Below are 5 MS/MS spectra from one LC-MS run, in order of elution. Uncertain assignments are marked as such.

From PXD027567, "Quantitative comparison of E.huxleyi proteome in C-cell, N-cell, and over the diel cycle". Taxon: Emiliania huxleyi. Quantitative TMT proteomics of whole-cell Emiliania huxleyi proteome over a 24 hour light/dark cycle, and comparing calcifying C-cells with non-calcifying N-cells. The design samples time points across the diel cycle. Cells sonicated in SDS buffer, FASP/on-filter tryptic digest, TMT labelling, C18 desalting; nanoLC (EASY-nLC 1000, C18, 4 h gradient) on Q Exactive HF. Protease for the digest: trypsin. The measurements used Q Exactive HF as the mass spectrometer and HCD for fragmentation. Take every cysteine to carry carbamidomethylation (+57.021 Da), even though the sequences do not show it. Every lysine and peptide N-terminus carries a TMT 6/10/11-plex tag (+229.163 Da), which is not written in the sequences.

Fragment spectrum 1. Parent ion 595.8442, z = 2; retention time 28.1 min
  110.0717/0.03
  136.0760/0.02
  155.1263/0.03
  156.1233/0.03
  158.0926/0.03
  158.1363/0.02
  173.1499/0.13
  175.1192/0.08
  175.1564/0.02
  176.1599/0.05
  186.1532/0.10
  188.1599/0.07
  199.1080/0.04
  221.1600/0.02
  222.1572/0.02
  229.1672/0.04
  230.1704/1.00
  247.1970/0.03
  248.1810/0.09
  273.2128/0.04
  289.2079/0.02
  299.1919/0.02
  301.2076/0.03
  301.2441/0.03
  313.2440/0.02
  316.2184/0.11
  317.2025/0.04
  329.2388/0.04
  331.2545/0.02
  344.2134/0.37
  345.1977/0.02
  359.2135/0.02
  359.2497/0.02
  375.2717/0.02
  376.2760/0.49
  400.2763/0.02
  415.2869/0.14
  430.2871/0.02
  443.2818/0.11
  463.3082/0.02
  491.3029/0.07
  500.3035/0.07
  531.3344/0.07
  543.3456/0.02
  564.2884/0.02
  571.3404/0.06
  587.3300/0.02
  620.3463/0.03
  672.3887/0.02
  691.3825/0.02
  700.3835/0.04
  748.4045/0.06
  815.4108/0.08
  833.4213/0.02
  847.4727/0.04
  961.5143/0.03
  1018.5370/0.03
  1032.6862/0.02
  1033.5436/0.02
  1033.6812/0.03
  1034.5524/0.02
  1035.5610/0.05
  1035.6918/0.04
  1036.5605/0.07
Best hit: NVGAEDK
ID confidence: 99%
Modified residues: only the fixed ones
Precursor mass error: +2.5 ppm
From protein: Heat shock protein 70 (EMIHUDRAFT_442092, R1F8P6)
Species: Emiliania huxleyi
Precursor neutral mass: 1189.674 Da
Residues the ladder does not order: none
Identified fragments:
  110.0717/0.03 ?
  136.0760/0.02 ?
  155.1263/0.03 ?
  156.1233/0.03 ?
  158.0926/0.03 ?
  158.1363/0.02 ?
  173.1499/0.13 ?
  175.1192/0.08 ?
  175.1564/0.02 ?
  176.1599/0.05 ?
  186.1532/0.10 ?
  188.1599/0.07 ?
  199.1080/0.04 ?
  221.1600/0.02 ?
  222.1572/0.02 ?
  229.1672/0.04 ?
  230.1704/1.00 tag ion
  247.1970/0.03 ?
  248.1810/0.09 ?
  273.2128/0.04 ?
  289.2079/0.02 ?
  299.1919/0.02 ?
  301.2076/0.03 ?
  301.2441/0.03 ?
  313.2440/0.02 ?
  316.2184/0.11 a1
  317.2025/0.04 ?
  329.2388/0.04 ?
  331.2545/0.02 ?
  344.2134/0.37 b1
  345.1977/0.02 ?
  359.2135/0.02 ?
  359.2497/0.02 y1-NH3
  375.2717/0.02 ?
  376.2760/0.49 y1
  400.2763/0.02 ?
  415.2869/0.14 a2
  430.2871/0.02 ?
  443.2818/0.11 b2
  463.3082/0.02 ?
  491.3029/0.07 y2
  500.3035/0.07 b3
  531.3344/0.07 ?
  543.3456/0.02 a4
  564.2884/0.02 ?
  571.3404/0.06 b4
  587.3300/0.02 precursor-NH3 2+
  620.3463/0.03 y3
  672.3887/0.02 a5
  691.3825/0.02 y4
  700.3835/0.04 b5
  748.4045/0.06 y5
  815.4108/0.08 b6
  833.4213/0.02 ?
  847.4727/0.04 y6
  961.5143/0.03 ?
  1018.5370/0.03 ?
  1032.6862/0.02 ?
  1033.5436/0.02 ?
  1033.6812/0.03 ?
  1034.5524/0.02 ?
  1035.5610/0.05 ?
  1035.6918/0.04 ?
  1036.5605/0.07 ?

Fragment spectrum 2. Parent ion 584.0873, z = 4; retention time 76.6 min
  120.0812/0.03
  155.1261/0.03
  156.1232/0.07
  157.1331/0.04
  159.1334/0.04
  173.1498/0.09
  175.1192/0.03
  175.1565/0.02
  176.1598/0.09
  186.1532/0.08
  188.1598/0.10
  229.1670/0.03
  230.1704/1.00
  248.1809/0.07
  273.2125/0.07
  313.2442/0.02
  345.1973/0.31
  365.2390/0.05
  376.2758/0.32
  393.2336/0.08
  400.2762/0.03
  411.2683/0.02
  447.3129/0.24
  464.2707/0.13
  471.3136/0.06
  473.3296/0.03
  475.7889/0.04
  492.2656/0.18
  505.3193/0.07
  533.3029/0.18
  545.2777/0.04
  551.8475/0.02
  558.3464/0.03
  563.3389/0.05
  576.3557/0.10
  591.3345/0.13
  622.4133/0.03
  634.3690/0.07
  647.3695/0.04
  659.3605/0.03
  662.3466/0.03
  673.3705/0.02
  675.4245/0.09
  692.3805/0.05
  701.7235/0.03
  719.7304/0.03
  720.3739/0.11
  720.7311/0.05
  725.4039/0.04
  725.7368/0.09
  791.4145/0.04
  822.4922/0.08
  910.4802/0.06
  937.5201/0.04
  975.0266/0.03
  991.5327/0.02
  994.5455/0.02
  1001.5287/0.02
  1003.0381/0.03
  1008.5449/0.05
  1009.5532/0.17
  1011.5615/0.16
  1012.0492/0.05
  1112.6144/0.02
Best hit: YAKEDEEFKEK selected as M+1
ID confidence: 99%
Modified residues: only the fixed ones
Precursor neutral mass: 2332.320 Da (M+1 peak)
Residues the ladder does not order: F8-K9
Identified fragments:
  120.0812/0.03 immonium F
  155.1261/0.03 ?
  156.1232/0.07 ?
  157.1331/0.04 ?
  159.1334/0.04 ?
  173.1498/0.09 ?
  175.1192/0.03 ?
  175.1565/0.02 ?
  176.1598/0.09 ?
  186.1532/0.08 ?
  188.1598/0.10 ?
  229.1670/0.03 ?
  230.1704/1.00 tag ion
  248.1809/0.07 ?
  273.2125/0.07 ?
  313.2442/0.02 ?
  345.1973/0.31 ?
  365.2390/0.05 a1
  376.2758/0.32 y1
  393.2336/0.08 b1
  400.2762/0.03 ?
  411.2683/0.02 b3 2+
  447.3129/0.24 ?
  464.2707/0.13 b2
  471.3136/0.06 ?
  473.3296/0.03 ?
  475.7889/0.04 b4 2+
  492.2656/0.18 ?
  505.3193/0.07 y2
  533.3029/0.18 b5 2+
  545.2777/0.04 ?
  551.8475/0.02 ?
  558.3464/0.03 ?
  563.3389/0.05 ?
  576.3557/0.10 ?
  591.3345/0.13 ?
  622.4133/0.03 ?
  634.3690/0.07 y6 2+
  647.3695/0.04 y10 3+
  659.3605/0.03 ?
  662.3466/0.03 b7 2+
  673.3705/0.02 ?
  675.4245/0.09 ?
  692.3805/0.05 ?
  701.7235/0.03 ?
  719.7304/0.03 ?
  720.3739/0.11 ?
  720.7311/0.05 ?
  725.4039/0.04 ?
  725.7368/0.09 ?
  791.4145/0.04 ?
  822.4922/0.08 ?
  910.4802/0.06 ?
  937.5201/0.04 ?
  975.0266/0.03 ?
  991.5327/0.02 ?
  994.5455/0.02 ?
  1001.5287/0.02 ?
  1003.0381/0.03 ?
  1008.5449/0.05 ?
  1009.5532/0.17 ?
  1011.5615/0.16 ?
  1012.0492/0.05 ?
  1112.6144/0.02 ?

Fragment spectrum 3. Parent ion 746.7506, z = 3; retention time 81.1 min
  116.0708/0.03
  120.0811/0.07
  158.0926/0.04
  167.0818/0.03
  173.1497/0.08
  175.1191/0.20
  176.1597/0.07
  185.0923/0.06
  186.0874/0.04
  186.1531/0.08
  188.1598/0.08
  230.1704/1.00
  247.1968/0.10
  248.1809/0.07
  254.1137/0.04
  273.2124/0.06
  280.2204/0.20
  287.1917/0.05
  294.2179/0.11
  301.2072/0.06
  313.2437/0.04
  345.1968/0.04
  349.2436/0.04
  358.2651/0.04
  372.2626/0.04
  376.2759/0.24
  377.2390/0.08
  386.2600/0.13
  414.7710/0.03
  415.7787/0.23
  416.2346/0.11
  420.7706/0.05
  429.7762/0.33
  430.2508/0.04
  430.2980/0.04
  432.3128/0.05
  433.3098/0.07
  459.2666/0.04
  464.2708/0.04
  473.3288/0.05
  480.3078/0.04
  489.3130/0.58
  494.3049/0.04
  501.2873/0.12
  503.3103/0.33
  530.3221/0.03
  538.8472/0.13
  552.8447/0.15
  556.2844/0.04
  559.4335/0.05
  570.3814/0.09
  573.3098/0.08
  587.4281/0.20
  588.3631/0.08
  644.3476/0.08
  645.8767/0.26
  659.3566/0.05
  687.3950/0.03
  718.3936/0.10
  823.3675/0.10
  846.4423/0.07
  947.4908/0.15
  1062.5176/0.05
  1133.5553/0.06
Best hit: KPSSFVADTTTANGQVR selected as M+1
ID confidence: 99%
Modified residues: only the fixed ones
From protein: magnesium chelatase (EMIHUDRAFT_309350, R1F8J6)
Species: Emiliania huxleyi
Precursor neutral mass: 2237.230 Da (M+1 peak)
Residues the ladder does not order: P2-S3, G14-V16
Identified fragments:
  116.0708/0.03 ?
  120.0811/0.07 immonium F
  158.0926/0.04 y1-NH3
  167.0818/0.03 ?
  173.1497/0.08 ?
  175.1191/0.20 y1
  176.1597/0.07 ?
  185.0923/0.06 ?
  186.0874/0.04 ?
  186.1531/0.08 ?
  188.1598/0.08 ?
  230.1704/1.00 tag ion
  247.1968/0.10 ?
  248.1809/0.07 ?
  254.1137/0.04 ?
  273.2124/0.06 ?
  280.2204/0.20 ?
  287.1917/0.05 ?
  294.2179/0.11 b1 2+
  301.2072/0.06 ?
  313.2437/0.04 ?
  345.1968/0.04 ?
  349.2436/0.04 ?
  358.2651/0.04 ?
  372.2626/0.04 ?
  376.2759/0.24 ?
  377.2390/0.08 ?
  386.2600/0.13 b3 2+
  414.7710/0.03 ?
  415.7787/0.23 ?
  416.2346/0.11 ?
  420.7706/0.05 b4-H2O 2+
  429.7762/0.33 b4 2+
  430.2508/0.04 ?
  430.2980/0.04 ?
  432.3128/0.05 ?
  433.3098/0.07 ?
  459.2666/0.04 y4
  464.2708/0.04 ?
  473.3288/0.05 ?
  480.3078/0.04 ?
  489.3130/0.58 ?
  494.3049/0.04 b5-H2O 2+
  501.2873/0.12 ?
  503.3103/0.33 b5 2+
  530.3221/0.03 ?
  538.8472/0.13 ?
  552.8447/0.15 b6 2+
  556.2844/0.04 y5-NH3
  559.4335/0.05 a1
  570.3814/0.09 ?
  573.3098/0.08 y5
  587.4281/0.20 b1
  588.3631/0.08 b7 2+
  644.3476/0.08 y6
  645.8767/0.26 b8 2+
  659.3566/0.05 ?
  687.3950/0.03 b9-H2O 2+
  718.3936/0.10 ?
  823.3675/0.10 ?
  846.4423/0.07 y8
  947.4908/0.15 y9
  1062.5176/0.05 y10
  1133.5553/0.06 y11

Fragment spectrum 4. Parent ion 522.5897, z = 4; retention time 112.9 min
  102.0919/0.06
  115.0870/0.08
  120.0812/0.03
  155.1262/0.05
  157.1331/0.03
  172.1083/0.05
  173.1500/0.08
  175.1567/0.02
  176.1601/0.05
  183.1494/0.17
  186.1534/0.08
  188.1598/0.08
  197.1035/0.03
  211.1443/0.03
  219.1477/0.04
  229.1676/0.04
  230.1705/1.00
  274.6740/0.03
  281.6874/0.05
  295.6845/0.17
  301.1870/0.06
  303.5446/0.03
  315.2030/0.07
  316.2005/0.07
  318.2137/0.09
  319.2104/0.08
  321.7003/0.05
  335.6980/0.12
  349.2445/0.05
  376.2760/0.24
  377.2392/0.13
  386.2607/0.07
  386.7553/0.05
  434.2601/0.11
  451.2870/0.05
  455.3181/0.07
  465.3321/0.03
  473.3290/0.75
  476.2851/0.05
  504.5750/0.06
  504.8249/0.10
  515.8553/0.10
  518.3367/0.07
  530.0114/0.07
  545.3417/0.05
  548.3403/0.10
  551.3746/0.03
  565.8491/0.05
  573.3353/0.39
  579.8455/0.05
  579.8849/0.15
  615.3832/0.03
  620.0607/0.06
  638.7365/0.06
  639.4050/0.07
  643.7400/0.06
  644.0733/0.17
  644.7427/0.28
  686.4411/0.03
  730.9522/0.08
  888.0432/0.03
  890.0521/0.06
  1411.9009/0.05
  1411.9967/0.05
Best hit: FGRP[Oxidation]LLGATVKPK
ID confidence: 70%
Precursor neutral mass: 2086.330 Da
Identified fragments:
  102.0919/0.06 ?
  115.0870/0.08 ?
  120.0812/0.03 immonium F
  155.1262/0.05 ?
  157.1331/0.03 ?
  172.1083/0.05 ?
  173.1500/0.08 ?
  175.1567/0.02 ?
  176.1601/0.05 ?
  183.1494/0.17 ?
  186.1534/0.08 ?
  188.1598/0.08 ?
  197.1035/0.03 ?
  211.1443/0.03 ?
  219.1477/0.04 ?
  229.1676/0.04 ?
  230.1705/1.00 tag ion
  274.6740/0.03 ?
  281.6874/0.05 ?
  295.6845/0.17 b3 2+
  301.1870/0.06 ?
  303.5446/0.03 ?
  315.2030/0.07 ?
  316.2005/0.07 ?
  318.2137/0.09 ?
  319.2104/0.08 ?
  321.7003/0.05 ?
  335.6980/0.12 ?
  349.2445/0.05 a1
  376.2760/0.24 y1
  377.2392/0.13 b1
  386.2607/0.07 ?
  386.7553/0.05 ?
  434.2601/0.11 b2
  451.2870/0.05 ?
  455.3181/0.07 y2-H2O
  465.3321/0.03 y4 2+
  473.3290/0.75 y2
  476.2851/0.05 ?
  504.5750/0.06 ?
  504.8249/0.10 ?
  515.8553/0.10 y5 2+
  518.3367/0.07 precursor-NH3 4+
  530.0114/0.07 ?
  545.3417/0.05 ?
  548.3403/0.10 ?
  551.3746/0.03 y6 2+
  565.8491/0.05 ?
  573.3353/0.39 b3-NH3
  579.8455/0.05 b9 2+
  579.8849/0.15 y7 2+
  615.3832/0.03 ?
  620.0607/0.06 ?
  638.7365/0.06 ?
  639.4050/0.07 ?
  643.7400/0.06 ?
  644.0733/0.17 ?
  644.7427/0.28 ?
  686.4411/0.03 ?
  730.9522/0.08 ?
  888.0432/0.03 ?
  890.0521/0.06 ?
  1411.9009/0.05 ?
  1411.9967/0.05 ?

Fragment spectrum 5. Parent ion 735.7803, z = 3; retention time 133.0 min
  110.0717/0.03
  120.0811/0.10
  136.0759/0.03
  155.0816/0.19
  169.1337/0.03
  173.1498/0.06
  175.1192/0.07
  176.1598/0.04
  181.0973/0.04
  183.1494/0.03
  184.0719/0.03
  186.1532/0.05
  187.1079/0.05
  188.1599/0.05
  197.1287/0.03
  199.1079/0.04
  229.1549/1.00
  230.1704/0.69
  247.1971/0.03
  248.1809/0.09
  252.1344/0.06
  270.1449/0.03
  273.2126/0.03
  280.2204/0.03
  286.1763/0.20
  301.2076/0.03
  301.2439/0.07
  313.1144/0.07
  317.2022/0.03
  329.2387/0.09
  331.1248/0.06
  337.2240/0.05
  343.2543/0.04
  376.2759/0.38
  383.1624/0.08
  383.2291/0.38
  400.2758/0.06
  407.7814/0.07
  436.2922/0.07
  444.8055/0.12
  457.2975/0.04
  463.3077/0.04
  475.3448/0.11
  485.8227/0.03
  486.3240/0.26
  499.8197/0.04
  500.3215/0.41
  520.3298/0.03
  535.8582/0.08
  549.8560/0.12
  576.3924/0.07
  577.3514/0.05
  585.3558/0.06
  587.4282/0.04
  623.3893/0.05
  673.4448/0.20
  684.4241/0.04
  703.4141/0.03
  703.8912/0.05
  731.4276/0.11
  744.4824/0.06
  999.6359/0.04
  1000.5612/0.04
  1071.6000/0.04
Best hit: KLNGQVFTDAPTVK
ID confidence: 99%
Modified residues: only the fixed ones
Precursor mass error: +2.4 ppm
From protein: Photosystem II CP47 reaction center protein (psbB, Q4G3C5)
Species: Emiliania huxleyi
Precursor neutral mass: 2204.319 Da
Residues the ladder does not order: L2-N3, T8-D9
Identified fragments:
  110.0717/0.03 ?
  120.0811/0.10 immonium F
  136.0759/0.03 ?
  155.0816/0.19 ?
  169.1337/0.03 ?
  173.1498/0.06 ?
  175.1192/0.07 ?
  176.1598/0.04 ?
  181.0973/0.04 ?
  183.1494/0.03 ?
  184.0719/0.03 ?
  186.1532/0.05 ?
  187.1079/0.05 ?
  188.1599/0.05 ?
  197.1287/0.03 ?
  199.1079/0.04 ?
  229.1549/1.00 ?
  230.1704/0.69 tag ion
  247.1971/0.03 ?
  248.1809/0.09 ?
  252.1344/0.06 int. APT-H2O
  270.1449/0.03 int. APT
  273.2126/0.03 ?
  280.2204/0.03 ?
  286.1763/0.20 ?
  301.2076/0.03 ?
  301.2439/0.07 ?
  313.1144/0.07 ?
  317.2022/0.03 ?
  329.2387/0.09 ?
  331.1248/0.06 ?
  337.2240/0.05 y4 2+
  343.2543/0.04 ?
  376.2759/0.38 y1
  383.1624/0.08 ?
  383.2291/0.38 ?
  400.2758/0.06 ?
  407.7814/0.07 b3 2+
  436.2922/0.07 b4 2+
  444.8055/0.12 ?
  457.2975/0.04 ?
  463.3077/0.04 ?
  475.3448/0.11 y2
  485.8227/0.03 ?
  486.3240/0.26 ?
  499.8197/0.04 ?
  500.3215/0.41 b5 2+
  520.3298/0.03 ?
  535.8582/0.08 ?
  549.8560/0.12 b6 2+
  576.3924/0.07 y3
  577.3514/0.05 ?
  585.3558/0.06 ?
  587.4282/0.04 b1
  623.3893/0.05 b7 2+
  673.4448/0.20 y4
  684.4241/0.04 ?
  703.4141/0.03 ?
  703.8912/0.05 ?
  731.4276/0.11 b9 2+
  744.4824/0.06 y5
  999.6359/0.04 b5
  1000.5612/0.04 ?
  1071.6000/0.04 ?